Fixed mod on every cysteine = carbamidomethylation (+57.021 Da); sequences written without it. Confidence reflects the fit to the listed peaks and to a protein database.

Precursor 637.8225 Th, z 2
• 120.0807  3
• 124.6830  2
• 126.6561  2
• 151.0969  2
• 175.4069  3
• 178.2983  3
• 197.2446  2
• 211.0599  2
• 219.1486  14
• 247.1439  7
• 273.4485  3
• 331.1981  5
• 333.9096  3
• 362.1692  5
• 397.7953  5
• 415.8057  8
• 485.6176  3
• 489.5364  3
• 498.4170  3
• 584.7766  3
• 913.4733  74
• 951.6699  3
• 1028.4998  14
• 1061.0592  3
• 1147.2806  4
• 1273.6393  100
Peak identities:
- 331.1981: y3
- 913.4733: y8
- 1028.4998: y9
- 247.1439: b2
- 362.1692: b3
- 219.1486: a2
- 120.0807: Imm-F
Putative peptide: VFDPQNDKPSK
Match confidence: 90%
Precursor mass error: +0.1 ppm; Intensity explained: 44%; Backbone bonds with an ion: 3 of 10; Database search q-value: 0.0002; Order taken from the database: V1-F2, P4-K8, P9-K11

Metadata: The material is from Homo sapiens. The sample: strain: Jurkat T cells with Raji B cells; material: cell lysate; extract: Strep-Tactin affinity purification of PD-1 complexes. Digestion was done with trypsin. Analysis was carried out on Orbitrap Fusion Lumos. Fragments with a clear isotope pattern were recalculated as singly charged ions.